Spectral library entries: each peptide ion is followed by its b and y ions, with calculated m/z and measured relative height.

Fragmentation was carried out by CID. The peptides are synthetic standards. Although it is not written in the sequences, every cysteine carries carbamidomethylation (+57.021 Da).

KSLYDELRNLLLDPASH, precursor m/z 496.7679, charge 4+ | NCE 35
1. [156.077,7] "y1"
2. [165.113,1] "b3^2"
3. [206.103,13] "y4^2"
4. [216.134,1] "b2"
5. [243.109,3] "y2"
6. [263.616,8] "y5^2"
7. [304.158,1] "b5^2"
8. [314.146,3] "y3"
9. [320.158,7] "y6^2"
10. [329.218,1] "b3"
11. [335.850,1] "b8^3"
12. [373.865,1] "b9^3"
13. [376.701,1] "y7^2"
14. [379.212,1] "y10^3"
15. [411.199,39] "y4"
16. [411.559,39] "b10^3"
17. [425.221,2] "b7^2"
18. [433.243,2] "y8^2"
19. [449.254,19] "b11^3"
20. [459.921,3] "y12^3"
21. [490.264,1] "y9^2"
22. [503.272,1] "b8^2"
23. [525.291,12] "b13^3"
24. [526.226,29] "y5"
25. [552.618,1] "y14^3"
26. [557.642,1] "b14^3"
27. [560.293,6] "b9^2"
28. [568.315,3] "y10^2"
29. [581.321,2] "b15^3"
30. [590.312,1] "y15^3"
31. [607.309,2] "b5"
32. [610.332,2] "b16^3"
33. [616.835,59] "b10^2"
34. [619.323,4] "y16^3"
35. [624.857,4] "y11^2"
36. [639.310,23] "y6"
37. [673.377,100] "b11^2"
38. [689.378,1] "y12^2"
39. [729.919,19] "b12^2"
40. [736.351,1] "b6"
41. [752.394,1] "y7"
42. [787.433,24] "b13^2"
43. [828.423,1] "y14^2"
44. [849.435,1] "b7"
45. [865.478,1] "y8"
46. [914.994,1] "b16^2"
47. [1005.536,1] "b8"
48. [1135.622,1] "y10"

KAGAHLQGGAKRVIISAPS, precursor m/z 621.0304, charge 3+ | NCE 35
1. [200.139,1] "b2"
2. [203.103,8] "y2"
3. [233.132,1] "b5^2"
4. [257.161,1] "b3"
5. [274.140,1] "y3"
6. [328.198,1] "b4"
7. [353.703,1] "b7^2"
8. [361.172,1] "y4"
9. [382.214,1] "b8^2"
10. [446.243,1] "b10^2"
11. [465.257,1] "b5"
12. [474.256,1] "y5"
13. [510.291,1] "b11^2"
14. [521.324,1] "y10^2"
15. [637.876,1] "b13^2"
16. [642.375,1] "y13^2"
17. [686.408,1] "y7"
18. [694.418,4] "b14^2"
19. [698.917,1] "y14^2"
20. [706.399,1] "b7"
21. [750.960,11] "b15^2"
22. [763.421,1] "b8"
23. [767.447,2] "y15^2"
24. [794.476,7] "b16^2"
25. [802.965,1] "y16^2"
26. [829.994,100] "b17^2"
27. [842.509,1] "y8"
28. [866.995,13] "y18^2"
29. [878.521,1] "b18^2"
30. [891.480,1] "b10"
31. [970.604,1] "y9"
32. [1019.574,1] "b11"
33. [1041.641,1] "y10"
34. [1098.663,1] "y11"
35. [1155.684,1] "y12"
36. [1175.676,1] "b12"
37. [1283.743,1] "y13"

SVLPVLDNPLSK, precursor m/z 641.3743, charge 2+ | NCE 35
1. [187.108,2] "b2"
2. [234.145,1] "y2"
3. [300.192,11] "b3"
4. [337.179,1] "y6^2"
5. [347.229,1] "y3"
6. [393.721,1] "y7^2"
7. [397.245,1] "b4"
8. [443.256,1] "y8^2"
9. [444.282,2] "y4"
10. [491.782,100] "y9^2"
11. [496.313,2] "b5"
12. [548.324,54] "y10^2"
13. [558.325,4] "y5"
14. [609.397,6] "b6"
15. [673.352,9] "y6"
16. [724.424,2] "b7"
17. [786.436,10] "y7"
18. [838.467,1] "b8"
19. [885.504,3] "y8"
20. [935.520,1] "b9"
21. [982.557,50] "y9"
22. [1048.604,1] "b10"
23. [1095.641,4] "y10"
24. [1135.636,1] "b11"

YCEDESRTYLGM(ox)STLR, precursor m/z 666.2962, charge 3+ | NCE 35
1. [195.129,1] "y3^2"
2. [288.203,2] "y2"
3. [312.163,1] "y5^2"
4. [324.101,10] "b2"
5. [340.673,1] "y6^2"
6. [389.251,2] "y3"
7. [397.215,3] "y7^2"
8. [453.144,4] "b3"
9. [470.677,3] "b7^2"
10. [476.283,6] "y4"
11. [521.201,2] "b8^2"
12. [529.271,4] "y9^2"
13. [568.171,4] "b4"
14. [602.732,13] "b9^2"
15. [607.322,4] "y10^2"
16. [623.318,8] "y5"
17. [650.838,18] "y11^2"
18. [659.274,3] "b10^2"
19. [680.340,17] "y6"
20. [687.785,2] "b11^2"
21. [697.213,3] "b5"
22. [715.359,10] "y12^2"
23. [761.303,2] "b12^2"
24. [772.872,15] "y13^2"
25. [793.424,15] "y7"
26. [837.394,100] "y14^2"
27. [855.343,3] "b14^2"
28. [911.885,3] "b15^2"
29. [917.409,23] "y15^2"
30. [940.346,2] "b7"
31. [956.487,3] "y8"
32. [1041.394,2] "b8"
33. [1057.535,6] "y9"
34. [1204.458,3] "b9"
35. [1213.636,1] "y10"
36. [1317.542,1] "b10"

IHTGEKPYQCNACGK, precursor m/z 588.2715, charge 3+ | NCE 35
1. [204.134,1] "y2"
2. [205.113,1] "b4^2"
3. [218.105,1] "y4^2"
4. [251.150,22] "b2"
5. [275.126,1] "y5^2"
6. [333.682,1] "b6^2"
7. [352.198,2] "b3"
8. [355.141,1] "y6^2"
9. [364.165,1] "y3"
10. [382.208,1] "b7^2"
11. [409.219,1] "b4"
12. [419.171,1] "y7^2"
13. [435.202,1] "y4"
14. [463.740,1] "b8^2"
15. [500.702,1] "y8^2"
16. [527.769,1] "b9^2"
17. [538.262,1] "b5"
18. [549.229,5] "y9^2"
19. [549.245,5] "y5"
20. [607.785,1] "b10^2"
21. [613.276,4] "y10^2"
22. [664.806,1] "b11^2"
23. [666.357,1] "b6"
24. [677.798,1] "y11^2"
25. [700.325,1] "b12^2"
26. [706.308,29] "y12^2"
27. [709.276,3] "y6"
28. [756.832,100] "y13^2"
29. [763.410,1] "b7"
30. [780.340,1] "b13^2"
31. [808.851,3] "b14^2"
32. [825.362,1] "y14^2"
33. [837.334,1] "y7"
34. [926.473,1] "b8"
35. [1000.398,1] "y8"
36. [1054.532,1] "b9"
37. [1097.450,4] "y9"
38. [1225.545,1] "y10"
39. [1354.588,1] "y11"
40. [1399.642,1] "b12"

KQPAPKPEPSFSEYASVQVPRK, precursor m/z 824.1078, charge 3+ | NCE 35
1. [250.171,1] "y4^2"
2. [257.161,1] "b2"
3. [303.214,1] "y2"
4. [314.200,1] "y5^2"
5. [354.214,1] "b3"
6. [363.735,1] "y6^2"
7. [374.229,1] "b7^2"
8. [400.267,7] "y3"
9. [407.251,1] "y7^2"
10. [425.251,2] "b4"
11. [438.751,1] "b8^2"
12. [499.335,6] "y4"
13. [522.303,1] "b5"
14. [524.301,1] "y9^2"
15. [588.822,1] "y10^2"
16. [604.327,1] "b11^2"
17. [627.394,10] "y5"
18. [632.338,1] "y11^2"
19. [647.843,1] "b12^2"
20. [650.398,1] "b6"
21. [705.872,1] "y12^2"
22. [712.364,3] "b13^2"
23. [726.462,5] "y6"
24. [747.451,1] "b7"
25. [749.388,1] "y13^2"
26. [793.896,6] "b14^2"
27. [797.915,5] "y14^2"
28. [813.494,10] "y7"
29. [829.415,1] "b15^2"
30. [862.436,1] "y15^2"
31. [872.931,4] "b16^2"
32. [876.494,3] "b8"
33. [884.531,9] "y8"
34. [910.963,11] "y16^2"
35. [922.465,6] "b17^2"
36. [973.547,1] "b9"
37. [975.010,1] "y17^2"
38. [986.494,7] "b18^2"
39. [1023.536,23] "y18^2"
40. [1036.028,14] "b19^2"
41. [1047.595,6] "y9"
42. [1059.055,4] "y19^2"
43. [1060.579,1] "b10"
44. [1084.555,1] "b20^2"
45. [1107.581,100] "y20^2"
46. [1171.611,2] "y21^2"
47. [1176.637,2] "y10"
48. [1207.647,1] "b11"
49. [1263.669,2] "y11"
50. [1294.679,1] "b12"
51. [1410.738,1] "y12"
52. [1423.722,1] "b13"
53. [1497.770,1] "y13"
54. [1586.785,1] "b14"
55. [1594.822,1] "y14"
56. [1657.822,1] "b15"
57. [1723.865,1] "y15"
58. [1820.918,1] "y16"
59. [1949.013,1] "y17"

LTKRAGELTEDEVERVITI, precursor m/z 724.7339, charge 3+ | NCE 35
1. [215.139,1] "b2"
2. [233.150,5] "y2"
3. [301.205,1] "y5^2"
4. [314.200,1] "b6^2"
5. [343.234,1] "b3"
6. [346.234,1] "y3"
7. [378.722,1] "b7^2"
8. [415.261,1] "y7^2"
9. [435.264,1] "b8^2"
10. [445.302,1] "y4"
11. [485.788,1] "b9^2"
12. [499.335,1] "b4"
13. [537.295,1] "y9^2"
14. [550.309,3] "b10^2"
15. [570.372,1] "b5"
16. [601.403,4] "y5"
17. [601.817,4] "y10^2"
18. [607.822,4] "b11^2"
19. [627.394,1] "b6"
20. [652.341,1] "y11^2"
21. [672.344,6] "b12^2"
22. [730.446,3] "y6"
23. [756.436,1] "b7"
24. [773.404,1] "y13^2"
25. [786.399,4] "b14^2"
26. [829.514,3] "y7"
27. [837.433,1] "y15^2"
28. [864.450,7] "b15^2"
29. [869.520,1] "b8"
30. [913.984,33] "b16^2"
31. [958.557,2] "y8"
32. [970.526,100] "b17^2"
33. [970.568,100] "b9"
34. [979.531,1] "y17^2"
35. [1021.050,11] "b18^2"
36. [1030.055,1] "y18^2"
37. [1073.584,2] "y9"
38. [1099.611,1] "b10"
39. [1202.626,1] "y10"
40. [1214.638,1] "b11"
41. [1303.674,1] "y11"
42. [1343.680,1] "b12"
43. [1416.758,1] "y12"
44. [1442.749,1] "b13"
45. [1545.801,1] "y13"
46. [1571.791,1] "b14"

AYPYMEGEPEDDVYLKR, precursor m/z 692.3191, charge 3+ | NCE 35
1. [235.108,3] "b2"
2. [290.184,1] "y4^2"
3. [303.214,1] "y2"
4. [332.160,1] "b3"
5. [339.719,1] "y5^2"
6. [397.232,1] "y6^2"
7. [416.298,1] "y3"
8. [495.224,1] "b4"
9. [567.793,2] "y9^2"
10. [579.361,1] "y4"
11. [626.264,1] "b5"
12. [632.314,1] "y10^2"
13. [660.825,6] "y11^2"
14. [678.430,1] "y5"
15. [725.346,4] "y12^2"
16. [755.307,2] "b6"
17. [790.867,9] "y13^2"
18. [793.457,1] "y6"
19. [812.328,1] "b7"
20. [872.398,6] "y14^2"
21. [908.484,1] "y7"
22. [920.925,100] "y15^2"
23. [941.371,1] "b8"
24. [950.919,1] "b16^2"
25. [1002.456,1] "y16^2"
26. [1134.579,1] "y9"
27. [1167.466,1] "b10"
28. [1282.493,1] "b11"
29. [1320.643,1] "y11"
30. [1397.520,1] "b12"

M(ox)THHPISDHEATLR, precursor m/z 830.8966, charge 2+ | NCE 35
1. [288.203,1] "y2"
2. [386.149,5] "b3"
3. [389.251,1] "y3"
4. [460.288,10] "y4"
5. [521.270,1] "y9^2"
6. [523.208,20] "b4"
7. [569.796,4] "y10^2"
8. [589.330,1] "y5"
9. [638.326,13] "y11^2"
10. [687.299,1] "b12^2"
11. [706.855,21] "y12^2"
12. [726.389,41] "y6"
13. [733.345,5] "b6"
14. [743.841,1] "b13^2"
15. [757.379,6] "y13^2"
16. [841.416,3] "y7"
17. [928.448,10] "y8"
18. [935.404,28] "b8"
19. [1041.532,3] "y9"
20. [1072.463,1] "b9"
21. [1138.585,100] "y10"
22. [1201.505,4] "b10"
23. [1272.543,1] "b11"
24. [1275.644,17] "y11"
25. [1412.703,1] "y12"
26. [1486.674,1] "b13"

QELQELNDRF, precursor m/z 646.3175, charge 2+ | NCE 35
1. [258.108,18] "b2"
2. [322.187,24] "y2"
3. [332.674,1] "y5^2"
4. [371.193,31] "b3"
5. [397.196,1] "y6^2"
6. [437.214,27] "y3"
7. [461.225,14] "y7^2"
8. [499.251,16] "b4"
9. [517.767,23] "y8^2"
10. [551.257,100] "y4"
11. [563.778,35] "b9^2"
12. [582.288,2] "y9^2"
13. [628.294,40] "b5"
14. [664.341,73] "y5"
15. [741.378,6] "b6"
16. [793.384,92] "y6"
17. [855.421,3] "b7"
18. [921.442,33] "y7"
19. [970.448,4] "b8"
20. [1034.526,36] "y8"
21. [1126.549,1] "b9"
22. [1163.569,1] "y9"

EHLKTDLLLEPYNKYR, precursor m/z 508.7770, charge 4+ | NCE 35
1. [156.097,1] "y3^3"
2. [170.101,1] "b4^3"
3. [175.119,1] "y1"
4. [190.600,1] "b3^2"
5. [194.112,1] "y4^3"
6. [242.126,1] "b6^3"
7. [248.466,1] "y5^3"
8. [254.648,1] "b4^2"
9. [267.109,2] "b2"
10. [290.664,2] "y4^2"
11. [305.171,1] "b5^2"
12. [338.182,4] "y2"
13. [361.526,2] "y8^3"
14. [362.685,13] "b6^2"
15. [372.195,1] "y5^2"
16. [380.193,2] "b3"
17. [398.224,1] "b10^3"
18. [419.227,2] "b7^2"
19. [420.722,100] "y6^2"
20. [430.575,2] "b11^3"
21. [436.915,1] "y10^3"
22. [475.258,1] "y11^3"
23. [508.940,1] "y12^3"
24. [532.311,3] "b9^2"
25. [565.642,1] "b14^3"
26. [580.320,9] "y4"
27. [589.333,43] "y14^3"
28. [596.832,8] "b10^2"
29. [598.327,37] "y9^2"
30. [609.336,1] "b5"
31. [635.019,1] "y15^3"
32. [645.359,1] "b11^2"
33. [654.869,17] "y10^2"
34. [712.383,5] "y11^2"
35. [724.362,1] "b6"
36. [743.383,2] "y5"
37. [762.906,9] "y12^2"
38. [826.954,1] "y13^2"
39. [837.446,1] "b7"
40. [840.436,10] "y6"
41. [883.496,1] "y14^2"
42. [929.491,1] "b15^2"
43. [950.531,1] "b8"
44. [969.479,1] "y7"
45. [1063.615,1] "b9"
46. [1082.563,1] "y8"
47. [1192.657,1] "b10"
48. [1195.647,1] "y9"

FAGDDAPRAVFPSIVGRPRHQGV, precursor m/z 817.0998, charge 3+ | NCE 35
1. [303.166,4] "y3"
2. [347.193,2] "y6^2"
3. [391.161,7] "b4"
4. [425.244,4] "y7^2"
5. [440.225,28] "y4"
6. [451.212,2] "b9^2"
7. [453.754,3] "y8^2"
8. [500.746,7] "b10^2"
9. [506.188,5] "b5"
10. [577.225,10] "b6"
11. [596.326,6] "y5"
12. [603.347,6] "y11^2"
13. [622.807,1] "b12^2"
14. [651.873,24] "y12^2"
15. [674.278,5] "b7"
16. [693.379,100] "y6"
17. [722.865,18] "b14^2"
18. [725.407,48] "y13^2"
19. [772.399,44] "b15^2"
20. [774.942,29] "y14^2"
21. [800.910,15] "b16^2"
22. [810.460,24] "y15^2"
23. [830.379,11] "b8"
24. [849.480,2] "y7"
25. [878.960,83] "b17^2"
26. [888.511,2] "y16^2"
27. [901.416,8] "b9"
28. [906.502,16] "y8"
29. [927.487,9] "b18^2"
30. [972.556,16] "y18^2"
31. [1000.485,32] "b10"
32. [1005.537,62] "b19^2"
33. [1005.570,62] "y9"
34. [1074.067,1] "b20^2"
35. [1087.583,2] "y20^2"
36. [1116.093,4] "y21^2"
37. [1118.654,5] "y10"
38. [1147.553,53] "b11"
39. [1151.612,6] "y22^2"
40. [1166.607,2] "b22^2"
41. [1205.686,2] "y11"
42. [1244.606,3] "b12"
43. [1302.739,1] "y12"
44. [1331.638,8] "b13"
45. [1444.722,9] "b14"
46. [1543.790,6] "b15"
47. [1619.913,3] "y15"

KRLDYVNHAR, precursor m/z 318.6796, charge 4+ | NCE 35
1. [95.739,1] "b2^3"
2. [143.105,1] "b2^2"
3. [166.424,1] "y4^3"
4. [171.776,1] "b4^3"
5. [175.119,17] "y1"
6. [192.111,36] "y3^2"
7. [226.131,1] "b5^3"
8. [246.156,73] "y2"
9. [249.133,44] "y4^2"
10. [253.801,4] "y6^3"
11. [257.161,18] "b4^2"
12. [259.154,1] "b6^3"
13. [285.203,1] "b2"
14. [292.144,8] "y7^3"
15. [297.168,1] "b7^3"
16. [298.667,25] "y5^2"
17. [329.838,12] "y8^3"
18. [338.692,2] "b5^2"
19. [342.854,8] "b8^3"
20. [380.198,100] "y6^2"
21. [381.872,85] "y9^3"
22. [383.215,17] "y3"
23. [398.287,1] "b3"
24. [437.712,22] "y7^2"
25. [445.248,3] "b7^2"
26. [494.254,14] "y8^2"
27. [497.258,21] "y4"
28. [513.314,1] "b4"
29. [549.296,1] "b9^2"
30. [596.326,2] "y5"
31. [676.378,1] "b5"
32. [759.390,1] "y6"